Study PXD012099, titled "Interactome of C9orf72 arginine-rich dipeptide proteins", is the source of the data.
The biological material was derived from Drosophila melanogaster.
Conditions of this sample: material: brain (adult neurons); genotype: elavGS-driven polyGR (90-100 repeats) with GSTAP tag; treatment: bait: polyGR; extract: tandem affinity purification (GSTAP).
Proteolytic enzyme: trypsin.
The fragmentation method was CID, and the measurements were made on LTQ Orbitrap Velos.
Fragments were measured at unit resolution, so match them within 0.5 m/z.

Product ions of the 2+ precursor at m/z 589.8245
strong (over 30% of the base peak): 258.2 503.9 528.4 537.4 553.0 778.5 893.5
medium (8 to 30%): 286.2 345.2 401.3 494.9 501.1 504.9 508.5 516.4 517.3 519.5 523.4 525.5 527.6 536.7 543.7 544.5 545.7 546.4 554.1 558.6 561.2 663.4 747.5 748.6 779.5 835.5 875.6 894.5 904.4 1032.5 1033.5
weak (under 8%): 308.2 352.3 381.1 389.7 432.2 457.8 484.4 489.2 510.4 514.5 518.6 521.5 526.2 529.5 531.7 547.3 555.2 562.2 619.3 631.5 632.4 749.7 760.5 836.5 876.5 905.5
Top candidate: D(+57.02)LDFDKLKK, moderate, 65% or (+57.02)-DLDFDKLKK, very weak, 25%
Precursor neutral mass: 1177.634 Da
Fragment assignments for the leading candidate: y4 at 516.4; y5 at 631.5; y6 at 778.5; y6^2 at 389.7; y7 at 893.5; y8^2 at 503.9; b2 at 286.2; b3 at 401.3; b5 at 663.4; b7 at 904.4; b8 at 1032.5; y6-H2O at 760.5; a2 at 258.2; y4 13C at 517.3; y6 13C at 779.5; y7 13C at 894.5; b7 13C at 905.5; b8 13C at 1033.5